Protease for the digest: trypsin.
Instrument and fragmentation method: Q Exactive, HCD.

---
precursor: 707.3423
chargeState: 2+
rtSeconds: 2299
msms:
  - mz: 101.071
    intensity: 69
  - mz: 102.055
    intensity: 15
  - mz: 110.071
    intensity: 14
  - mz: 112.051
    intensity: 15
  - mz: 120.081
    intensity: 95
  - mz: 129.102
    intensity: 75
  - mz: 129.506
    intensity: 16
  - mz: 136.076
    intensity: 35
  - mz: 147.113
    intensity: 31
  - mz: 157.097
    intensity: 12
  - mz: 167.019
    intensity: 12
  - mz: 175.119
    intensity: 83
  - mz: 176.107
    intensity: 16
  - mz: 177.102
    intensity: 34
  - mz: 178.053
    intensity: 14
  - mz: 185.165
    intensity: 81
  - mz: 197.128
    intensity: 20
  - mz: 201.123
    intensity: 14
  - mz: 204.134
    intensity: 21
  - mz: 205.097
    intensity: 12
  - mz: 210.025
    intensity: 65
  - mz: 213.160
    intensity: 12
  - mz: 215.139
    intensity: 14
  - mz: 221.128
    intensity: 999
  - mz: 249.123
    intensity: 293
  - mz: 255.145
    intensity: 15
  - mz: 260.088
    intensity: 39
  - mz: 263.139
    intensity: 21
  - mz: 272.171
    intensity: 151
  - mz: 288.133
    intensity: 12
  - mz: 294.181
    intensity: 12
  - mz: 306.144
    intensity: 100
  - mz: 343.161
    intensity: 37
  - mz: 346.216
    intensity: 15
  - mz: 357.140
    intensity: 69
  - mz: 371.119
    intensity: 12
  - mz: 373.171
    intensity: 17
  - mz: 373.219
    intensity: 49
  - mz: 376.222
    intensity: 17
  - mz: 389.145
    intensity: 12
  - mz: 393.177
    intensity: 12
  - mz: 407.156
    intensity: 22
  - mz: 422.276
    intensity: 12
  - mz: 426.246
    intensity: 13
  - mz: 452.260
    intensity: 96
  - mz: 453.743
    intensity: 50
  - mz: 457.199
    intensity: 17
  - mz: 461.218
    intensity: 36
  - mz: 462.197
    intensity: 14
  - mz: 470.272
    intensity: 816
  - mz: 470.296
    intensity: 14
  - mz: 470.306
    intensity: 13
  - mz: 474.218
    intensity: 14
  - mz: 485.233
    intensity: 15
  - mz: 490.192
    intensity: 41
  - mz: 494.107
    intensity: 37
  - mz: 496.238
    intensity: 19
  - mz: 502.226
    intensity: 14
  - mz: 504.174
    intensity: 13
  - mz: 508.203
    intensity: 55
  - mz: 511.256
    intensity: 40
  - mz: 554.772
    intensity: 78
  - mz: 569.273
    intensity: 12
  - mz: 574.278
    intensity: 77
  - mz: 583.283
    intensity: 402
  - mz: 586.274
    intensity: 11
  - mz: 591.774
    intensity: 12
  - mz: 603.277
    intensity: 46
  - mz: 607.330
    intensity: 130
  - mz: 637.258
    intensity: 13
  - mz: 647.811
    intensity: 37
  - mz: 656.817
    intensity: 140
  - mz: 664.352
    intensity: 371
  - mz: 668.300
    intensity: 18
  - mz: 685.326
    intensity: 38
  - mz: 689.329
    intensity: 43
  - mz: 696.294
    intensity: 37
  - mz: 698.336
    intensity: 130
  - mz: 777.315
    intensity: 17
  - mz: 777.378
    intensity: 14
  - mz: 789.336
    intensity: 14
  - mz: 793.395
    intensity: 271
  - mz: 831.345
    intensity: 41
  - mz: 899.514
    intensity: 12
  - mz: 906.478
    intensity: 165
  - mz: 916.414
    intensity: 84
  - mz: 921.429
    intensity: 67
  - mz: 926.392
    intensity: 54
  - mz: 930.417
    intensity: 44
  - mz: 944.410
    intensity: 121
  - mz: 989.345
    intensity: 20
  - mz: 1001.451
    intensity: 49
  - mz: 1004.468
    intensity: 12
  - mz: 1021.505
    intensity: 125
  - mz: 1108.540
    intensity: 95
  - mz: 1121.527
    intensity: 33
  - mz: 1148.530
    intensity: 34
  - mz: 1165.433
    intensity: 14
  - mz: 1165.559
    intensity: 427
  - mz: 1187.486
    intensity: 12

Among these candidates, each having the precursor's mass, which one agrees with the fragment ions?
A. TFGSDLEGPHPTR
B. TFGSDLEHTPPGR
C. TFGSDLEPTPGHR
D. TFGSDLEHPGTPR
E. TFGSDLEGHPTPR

(E)
b and y ion matches: 18 for A, 18 for B, 16 for C, 18 for D and 21 for E.

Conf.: 99%
Annotated peaks:
* 102.055 = Imm-E
* 110.071 = Imm-H
* 120.081 = Imm-F
* 175.119 = y1
* 177.102 = internal-FG-28
* 205.097 = internal-FG
* 221.128 = a2
* 249.123 = b2
* 255.145 = y2-17
* 260.088 = internal-GSD
* 272.171 = y2
* 288.133 = b3-18
* 306.144 = b3
* 373.171 = internal-GSDL
* 373.219 = y3
* 393.177 = b4
* 407.156 = internal-FGSD
* 452.260 = y4-18
* 453.743 = y8^2
* 470.272 = y4
* 490.192 = b5-18
* 508.203 = b5
* 511.256 = y9^2
* 554.772 = y10^2
* 574.278 = y11-18^2
* 583.283 = y11^2
* 603.277 = b6-18
* 607.330 = y5
* 647.811 = y12-18^2
* 656.817 = y12^2
* 664.352 = y6
* 698.336 = prec-18^2
* 789.336 = b8-18
* 793.395 = y7
* 906.478 = y8
* 916.414 = a9
* 926.392 = b9-18
* 944.410 = b9
* 1021.505 = y9
* 1108.540 = y10
* 1148.530 = y11-17
* 1165.559 = y11